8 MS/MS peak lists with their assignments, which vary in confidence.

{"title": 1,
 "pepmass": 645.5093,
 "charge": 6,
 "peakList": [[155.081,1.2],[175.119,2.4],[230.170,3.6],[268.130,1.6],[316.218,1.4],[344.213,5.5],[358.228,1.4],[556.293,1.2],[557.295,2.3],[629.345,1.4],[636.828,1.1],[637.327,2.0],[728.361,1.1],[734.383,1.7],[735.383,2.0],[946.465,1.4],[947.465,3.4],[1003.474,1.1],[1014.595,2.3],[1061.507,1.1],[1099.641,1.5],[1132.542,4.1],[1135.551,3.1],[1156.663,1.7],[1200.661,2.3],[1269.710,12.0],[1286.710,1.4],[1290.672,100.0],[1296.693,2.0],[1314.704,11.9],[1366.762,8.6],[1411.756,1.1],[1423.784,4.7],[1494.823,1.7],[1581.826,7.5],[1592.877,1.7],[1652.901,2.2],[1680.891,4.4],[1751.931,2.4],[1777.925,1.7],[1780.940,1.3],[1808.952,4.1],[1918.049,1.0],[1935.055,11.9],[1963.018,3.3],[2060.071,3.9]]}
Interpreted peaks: 175.12: y1; 1099.64: y8; 1156.66: y9; 1269.71: y10; 1366.76: y11; 1423.78: y12; 1494.82: y13; 1963.02: y19; 2060.07: y20; 358.23: b2; 1014.60: b6; 1200.66: b8; 629.35: b9^2; 1314.70: b10; 1411.76: b11; 1581.83: b13; 1680.89: b14; 1751.93: b15; 1808.95: b16; 1296.69: b10-18; 1286.71: a10; 1652.90: a14; 268.13: GPP(ox) internal; 230.17: whole tag
Plausible peptides:
1. (tmt)-GAP(ox)GEK(tmt)GEGGPP(ox)GVAGPP(ox)GGSGPAGPP(ox)GPQGVK(tmt)GER, 75%
2. something else, 25%

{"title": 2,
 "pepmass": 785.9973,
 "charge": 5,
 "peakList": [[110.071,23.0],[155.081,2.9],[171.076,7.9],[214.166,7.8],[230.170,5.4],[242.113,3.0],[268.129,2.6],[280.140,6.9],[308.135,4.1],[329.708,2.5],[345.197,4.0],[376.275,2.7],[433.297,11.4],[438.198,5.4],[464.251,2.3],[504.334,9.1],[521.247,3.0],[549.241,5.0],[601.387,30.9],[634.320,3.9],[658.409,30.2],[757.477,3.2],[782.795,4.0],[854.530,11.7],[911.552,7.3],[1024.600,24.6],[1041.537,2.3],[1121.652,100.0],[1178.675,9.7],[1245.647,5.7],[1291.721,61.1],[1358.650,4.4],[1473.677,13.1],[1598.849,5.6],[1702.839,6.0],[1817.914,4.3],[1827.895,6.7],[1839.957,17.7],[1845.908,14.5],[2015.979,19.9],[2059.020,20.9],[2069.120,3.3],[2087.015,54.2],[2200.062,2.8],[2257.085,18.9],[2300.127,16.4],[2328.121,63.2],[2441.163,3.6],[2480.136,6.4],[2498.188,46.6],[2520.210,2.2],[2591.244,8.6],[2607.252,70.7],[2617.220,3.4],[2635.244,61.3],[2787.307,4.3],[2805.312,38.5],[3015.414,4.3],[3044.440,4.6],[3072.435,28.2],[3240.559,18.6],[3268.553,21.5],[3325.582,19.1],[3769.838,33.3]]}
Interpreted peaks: 376.28: y1; 433.30: y2; 504.33: y3; 601.39: y4; 658.41: y5; 329.71: y5^2; 757.48: y6; 854.53: y7; 911.55: y8; 1024.60: y9; 1121.65: y10; 1178.68: y11; 1291.72: y12; 1598.85: y15; 1839.96: y18; 345.20: b1; 1245.65: b9; 1845.91: b15; 2015.98: b17; 2087.02: b18; 2200.06: b19; 2257.09: b20; 2328.12: b21; 2441.16: b22; 2498.19: b23; 2635.24: b24; 2805.31: b26; 3015.41: b28; 3072.44: b29; 3268.55: b31; 3325.58: b32; 1827.90: b15-18; 2617.22: b24-18; 2787.31: b26-18; 1817.91: a15; 2059.02: a18; 2300.13: a21; 2607.25: a24; 3044.44: a29; 3240.56: a31; 155.08: GP internal; 171.08: P(ox)G internal; 242.11: P(ox)GA internal; 268.13: P(ox)GP internal; 308.14: P(ox)GH internal; 438.20: P(ox)GPP(ox)G internal; 464.25: PP(ox)GPV internal; 549.24: P(ox)GAP(ox)GH internal; 110.07: imm H; 230.17: whole tag
Plausible peptides:
1. (tmt)-DGSP(ox)GGK(tmt)GDRGENGSP(ox)GAP(ox)GAP(ox)GHP(ox)GPP(ox)GPVGPAGK(tmt), 65%
2. something else, 35%

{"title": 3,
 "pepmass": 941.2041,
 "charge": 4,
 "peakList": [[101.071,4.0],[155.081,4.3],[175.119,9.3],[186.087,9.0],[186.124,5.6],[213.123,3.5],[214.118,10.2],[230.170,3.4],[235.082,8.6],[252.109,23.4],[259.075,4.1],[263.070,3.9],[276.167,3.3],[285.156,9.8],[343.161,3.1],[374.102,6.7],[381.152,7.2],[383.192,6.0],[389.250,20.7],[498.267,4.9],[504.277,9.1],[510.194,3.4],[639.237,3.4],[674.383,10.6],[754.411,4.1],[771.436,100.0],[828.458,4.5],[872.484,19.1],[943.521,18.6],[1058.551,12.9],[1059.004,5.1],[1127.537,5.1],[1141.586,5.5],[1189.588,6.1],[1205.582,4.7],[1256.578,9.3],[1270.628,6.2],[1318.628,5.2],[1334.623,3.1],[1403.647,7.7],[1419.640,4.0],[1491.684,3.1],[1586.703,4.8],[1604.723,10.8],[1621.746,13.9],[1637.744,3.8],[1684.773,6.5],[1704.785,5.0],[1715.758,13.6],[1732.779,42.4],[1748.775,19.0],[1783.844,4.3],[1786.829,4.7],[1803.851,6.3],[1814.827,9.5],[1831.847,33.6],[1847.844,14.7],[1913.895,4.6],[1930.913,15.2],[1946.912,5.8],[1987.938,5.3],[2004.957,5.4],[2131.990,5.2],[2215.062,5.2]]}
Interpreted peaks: 175.12: y1; 276.17: y2; 389.25: y3; 504.28: y4; 674.38: y6; 771.44: y7; 872.48: y8; 943.52: y9; 1058.55: y10; 1205.58: y11; 1334.62: y12; 252.11: b2; 381.15: b3; 510.19: b4; 639.24: b5; 1127.54: b7; 1256.58: b8; 1403.65: b9; 1604.72: b11; 1732.78: b12; 1831.85: b13; 1930.91: b14; 1987.94: b15; 2215.06: b17; 186.12: y3-18^2; 754.41: y7-17; 1141.59: y11-64; 1270.63: y12-64; 235.08: b2-17; 1586.70: b11-18; 1715.76: b12-17; 1814.83: b13-17; 1913.90: b14-17; 1704.79: a12; 1803.85: a13; 155.08: PG internal; 186.09: GQ internal; 214.12: VN internal; 263.07: M(ox)D internal; 285.16: VGQ internal; 343.16: NVE internal; 383.19: PGID internal; 101.07: imm Q; 230.17: whole tag
Plausible peptides:
1. NHEEEMK(tmt)EFSNQVVGQVNVEM(ox)DATPGIDLTR, 99%
PTMs: a TMT 6/10/11-plex tag on K7 and oxidation on M21
Calculated monoisotopic mass: 3760.7875 Da

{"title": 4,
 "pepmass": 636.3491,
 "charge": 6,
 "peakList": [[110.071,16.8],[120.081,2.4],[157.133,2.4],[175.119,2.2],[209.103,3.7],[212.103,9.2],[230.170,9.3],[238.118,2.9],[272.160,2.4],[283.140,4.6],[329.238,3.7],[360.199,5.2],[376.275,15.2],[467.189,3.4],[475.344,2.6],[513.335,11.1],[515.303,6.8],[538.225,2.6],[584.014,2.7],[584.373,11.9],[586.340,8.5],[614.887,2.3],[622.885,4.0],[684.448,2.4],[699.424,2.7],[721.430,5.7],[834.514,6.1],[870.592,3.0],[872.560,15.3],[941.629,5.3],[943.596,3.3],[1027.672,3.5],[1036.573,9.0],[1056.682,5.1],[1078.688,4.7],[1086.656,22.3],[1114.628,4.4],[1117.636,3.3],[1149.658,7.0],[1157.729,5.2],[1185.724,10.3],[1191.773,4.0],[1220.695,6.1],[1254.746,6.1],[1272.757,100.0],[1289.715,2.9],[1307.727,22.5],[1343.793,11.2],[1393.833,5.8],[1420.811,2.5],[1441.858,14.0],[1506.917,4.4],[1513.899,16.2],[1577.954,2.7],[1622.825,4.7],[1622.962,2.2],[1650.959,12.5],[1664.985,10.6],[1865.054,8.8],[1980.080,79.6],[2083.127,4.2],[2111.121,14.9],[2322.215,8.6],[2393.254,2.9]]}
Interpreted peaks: 376.28: y1; 513.34: y2; 584.37: y3; 721.43: y4; 834.51: y5; 1036.57: y7; 1149.66: y8; 1220.70: y9; 1307.73: y10; 1420.81: y11; 872.56: b4; 943.60: b5; 1056.68: b6; 1157.73: b7; 1272.76: b8; 1343.79: b9; 1513.90: b11; 1650.96: b12; 584.01: b13^3; 1865.05: b14; 1980.08: b15; 2111.12: b16; 2322.22: b18; 2393.25: b19; 1289.72: y10-18; 1254.75: b8-18; 1622.96: a12; 2083.13: a16; 209.10: AH internal; 212.10: PN internal; 272.16: ALS internal; 283.14: PNA internal; 467.19: HVDD internal; 110.07: imm H; 230.17: whole tag
Plausible peptides:
1. (tmt)-K(tmt)VADALTN(deam)AVAHVDDMPNALSALSDLHAHK(tmt), 99%
PTMs: a TMT 6/10/11-plex tag on the N-terminus, a TMT 6/10/11-plex tag on K1, deamidation on N8 and a TMT 6/10/11-plex tag on K30
Calculated monoisotopic mass: 3812.0499 Da

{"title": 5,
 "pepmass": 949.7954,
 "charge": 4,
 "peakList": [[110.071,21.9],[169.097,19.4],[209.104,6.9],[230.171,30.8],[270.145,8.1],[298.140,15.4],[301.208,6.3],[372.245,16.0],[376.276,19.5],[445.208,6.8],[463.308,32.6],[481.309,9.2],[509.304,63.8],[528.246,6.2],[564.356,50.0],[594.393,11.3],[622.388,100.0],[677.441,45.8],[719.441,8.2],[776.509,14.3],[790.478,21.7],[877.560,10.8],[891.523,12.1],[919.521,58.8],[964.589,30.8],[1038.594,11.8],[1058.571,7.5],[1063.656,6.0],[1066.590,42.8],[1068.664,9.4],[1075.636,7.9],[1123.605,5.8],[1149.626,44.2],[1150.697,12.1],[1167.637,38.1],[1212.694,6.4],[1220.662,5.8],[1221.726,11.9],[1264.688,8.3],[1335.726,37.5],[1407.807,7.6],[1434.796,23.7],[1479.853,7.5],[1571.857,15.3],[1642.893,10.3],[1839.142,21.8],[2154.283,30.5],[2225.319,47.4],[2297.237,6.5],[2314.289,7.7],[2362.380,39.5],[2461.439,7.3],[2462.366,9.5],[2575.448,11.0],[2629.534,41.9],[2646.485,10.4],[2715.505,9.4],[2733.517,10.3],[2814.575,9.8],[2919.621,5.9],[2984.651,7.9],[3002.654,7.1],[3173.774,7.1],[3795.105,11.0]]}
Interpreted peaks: 376.28: y1; 463.31: y2; 564.36: y3; 677.44: y4; 776.51: y5; 877.56: y6; 964.59: y7; 1063.66: y8; 1150.70: y9; 1221.73: y10; 1839.14: y13; 2154.28: y16; 2225.32: y17; 2362.38: y18; 2461.44: y19; 2629.53: y21; 301.21: b1; 372.25: b2; 509.30: b3; 622.39: b4; 719.44: b5; 790.48: b6; 919.52: b7; 1066.59: b8; 1167.64: b9; 1264.69: b10; 1335.73: b11; 1434.80: b12; 1571.86: b13; 1642.89: b14; 2462.37: b19; 2575.45: b20; 2646.49: b21; 2733.52: b22; 2919.62: b24; 1149.63: b9-18; 2715.51: b22-18; 2814.58: b23-18; 3002.65: b25-18; 481.31: a3; 594.39: a4; 891.52: a7; 1038.59: a8; 169.10: PA internal; 209.10: AH internal; 270.15: TPA internal; 298.14: PAE internal; 445.21: PAEF internal; 110.07: imm H; 230.17: whole tag
Plausible peptides:
1. (tmt)-AAHLPAEFTPAVHASLDK(tmt)FLASVSTVLTSK(tmt), 99%
PTMs: a TMT 6/10/11-plex tag on the N-terminus, a TMT 6/10/11-plex tag on K18 and a TMT 6/10/11-plex tag on K30
Calculated monoisotopic mass: 3795.1543 Da

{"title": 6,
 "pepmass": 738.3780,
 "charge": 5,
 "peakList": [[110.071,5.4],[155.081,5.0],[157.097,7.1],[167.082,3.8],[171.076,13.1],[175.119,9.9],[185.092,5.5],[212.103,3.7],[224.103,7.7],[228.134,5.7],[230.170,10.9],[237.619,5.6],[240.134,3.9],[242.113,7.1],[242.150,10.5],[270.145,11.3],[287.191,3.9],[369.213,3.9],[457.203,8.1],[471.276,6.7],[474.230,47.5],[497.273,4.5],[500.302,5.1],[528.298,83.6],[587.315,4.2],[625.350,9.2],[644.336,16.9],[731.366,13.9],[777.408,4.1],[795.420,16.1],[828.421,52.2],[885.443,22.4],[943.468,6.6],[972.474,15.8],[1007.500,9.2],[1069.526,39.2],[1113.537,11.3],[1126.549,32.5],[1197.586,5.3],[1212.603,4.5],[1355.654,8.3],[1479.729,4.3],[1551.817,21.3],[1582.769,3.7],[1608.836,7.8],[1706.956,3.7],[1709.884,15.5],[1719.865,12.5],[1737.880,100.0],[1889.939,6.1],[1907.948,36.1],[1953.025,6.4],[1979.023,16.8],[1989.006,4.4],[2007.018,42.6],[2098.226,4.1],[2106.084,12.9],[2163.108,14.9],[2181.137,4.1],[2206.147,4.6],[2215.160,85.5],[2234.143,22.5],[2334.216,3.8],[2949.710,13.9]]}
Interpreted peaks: 175.12: y1; 474.23: y4; 237.62: y4^2; 587.32: y5; 644.34: y6; 731.37: y7; 828.42: y8; 885.44: y9; 972.47: y10; 1069.53: y11; 1126.55: y12; 1197.59: y13; 1355.65: y15; 1582.77: y18; 287.19: b1; 471.28: b3; 528.30: b4; 625.35: b5; 795.42: b7; 1551.82: b12; 1608.84: b13; 1737.88: b14; 1907.95: b16; 2007.02: b17; 2106.08: b18; 2163.11: b19; 2234.14: b20; 457.20: y4-17; 777.41: b7-18; 1719.87: b14-18; 1889.94: b16-18; 1989.01: b17-18; 500.30: a4; 1709.88: a14; 1979.02: a17; 2206.15: a20; 155.08: GP internal; 157.10: GV internal; 167.08: PS-18 internal; 171.08: P(ox)G internal; 185.09: PS internal; 224.10: PSG-18 internal; 228.13: VGA internal; 242.11: PSG internal; 270.15: P(ox)GV internal; 369.21: P(ox)GVV internal; 497.27: P(ox)GVVGA internal; 230.17: whole tag
Plausible peptides:
1. (tmt)-GPSGPP(ox)GP(ox)DGNK(tmt)GEP(ox)GVVGAVGTAGPSGPSGLP(ox)GER, 75%
2. something else, 25%

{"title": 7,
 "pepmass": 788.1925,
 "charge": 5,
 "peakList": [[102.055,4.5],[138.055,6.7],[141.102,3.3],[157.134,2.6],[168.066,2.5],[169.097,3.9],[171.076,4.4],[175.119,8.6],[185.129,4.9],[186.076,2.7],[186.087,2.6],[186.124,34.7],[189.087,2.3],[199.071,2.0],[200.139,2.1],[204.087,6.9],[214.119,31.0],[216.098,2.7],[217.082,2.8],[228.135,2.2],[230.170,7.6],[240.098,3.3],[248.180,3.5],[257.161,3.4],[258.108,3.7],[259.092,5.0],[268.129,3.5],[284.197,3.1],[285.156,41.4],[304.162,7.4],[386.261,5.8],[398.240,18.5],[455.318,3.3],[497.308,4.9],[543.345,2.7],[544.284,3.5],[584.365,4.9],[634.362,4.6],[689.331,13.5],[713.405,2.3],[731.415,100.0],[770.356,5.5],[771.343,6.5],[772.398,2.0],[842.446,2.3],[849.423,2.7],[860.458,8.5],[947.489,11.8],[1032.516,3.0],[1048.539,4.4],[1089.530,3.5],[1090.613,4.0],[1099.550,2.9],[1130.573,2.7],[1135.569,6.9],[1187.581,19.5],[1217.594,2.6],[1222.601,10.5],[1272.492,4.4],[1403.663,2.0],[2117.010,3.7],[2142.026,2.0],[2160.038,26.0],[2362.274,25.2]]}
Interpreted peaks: 634.36: y3; 731.42: y4; 860.46: y5; 947.49: y6; 1048.54: y7; 1135.57: y8; 1222.60: y9; 214.12: b2; 285.16: b3; 398.24: b4; 497.31: b5; 259.09: y2-18; 713.41: y4-18; 842.45: y5-18; 268.13: b3-17; 186.12: a2; 257.16: a3; 157.13: AL-28 internal; 171.08: ST-18 internal; 185.13: AL internal; 186.09: NA internal; 189.09: ST internal; 199.07: DT-18 internal; 200.14: NI-28 internal; 216.10: TN internal; 217.08: DT internal; 228.14: NI internal; 240.10: EQ-18 internal; 258.11: EQ internal; 284.20: VAL internal; 455.32: PK(tmt) internal; 543.35: NAK(tmt) internal; 584.37: EPK(tmt) internal; 102.06: imm E; 230.17: whole tag
Plausible peptides:
1. NVALVSGDTENAK(tmt)GQGEQGSTGGTNISSTSEPK(tmt)EE, 90%
PTMs: a TMT 6/10/11-plex tag on K13 and a TMT 6/10/11-plex tag on K33
Calculated monoisotopic mass: 3935.9238 Da

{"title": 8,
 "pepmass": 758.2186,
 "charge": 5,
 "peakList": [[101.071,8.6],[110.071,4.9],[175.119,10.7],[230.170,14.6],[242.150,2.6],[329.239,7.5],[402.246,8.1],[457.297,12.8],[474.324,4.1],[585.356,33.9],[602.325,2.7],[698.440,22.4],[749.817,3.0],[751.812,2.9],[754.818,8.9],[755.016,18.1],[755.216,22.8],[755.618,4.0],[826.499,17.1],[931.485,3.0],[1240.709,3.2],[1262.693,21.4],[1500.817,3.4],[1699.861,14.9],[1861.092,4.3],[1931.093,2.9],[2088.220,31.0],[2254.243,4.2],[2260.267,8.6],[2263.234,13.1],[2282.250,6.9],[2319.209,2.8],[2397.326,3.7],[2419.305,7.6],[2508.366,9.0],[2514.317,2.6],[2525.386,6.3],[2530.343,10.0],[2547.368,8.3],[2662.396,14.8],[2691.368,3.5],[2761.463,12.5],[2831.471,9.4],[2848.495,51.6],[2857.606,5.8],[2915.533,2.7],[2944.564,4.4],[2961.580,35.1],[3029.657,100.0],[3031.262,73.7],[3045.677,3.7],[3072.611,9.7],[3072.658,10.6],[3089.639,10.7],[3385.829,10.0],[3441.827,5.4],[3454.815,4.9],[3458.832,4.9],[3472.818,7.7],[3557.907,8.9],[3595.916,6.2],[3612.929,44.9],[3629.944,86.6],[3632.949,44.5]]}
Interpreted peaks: 175.12: y1; 402.25: y3; 602.33: y5; 931.49: y8; 1861.09: y12; 2088.22: y14; 2260.27: y16; 2397.33: y17; 2525.39: y18; 2662.40: y19; 2761.46: y20; 2848.50: y21; 2961.58: y22; 3089.64: y23; 3458.83: y26; 329.24: b1; 457.30: b2; 585.36: b3; 698.44: b4; 826.50: b5; 1262.69: b9; 1699.86: b13; 3072.66: b21; 3385.83: b24; 3612.93: b26; 2508.37: y18-17; 2831.47: y21-17; 2944.56: y22-17; 3072.61: y23-17; 3441.83: y26-17; 3595.92: b26-17; 754.82: precursor-17^5; 242.15: QL internal; 101.07: imm Q; 110.07: imm H; 230.17: whole tag; 755.02: precursor-17^5+i; 755.22: precursor-17^5+2i
Plausible peptides:
1. (tmt)-VQQLQISVDQHGDNLK(tmt)NTK(tmt)SEIAELNR with a sodium ion in place of a proton (+21.982 Da); the site is not settled, 90%

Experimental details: Sampled organism(s): Homo sapiens. Proteins were subjected to digestion with trypsin. The data come from Q Exactive HF-X. These are deconvoluted peaks, so an ion of higher charge, the precursor included, can appear at its 1+ m/z.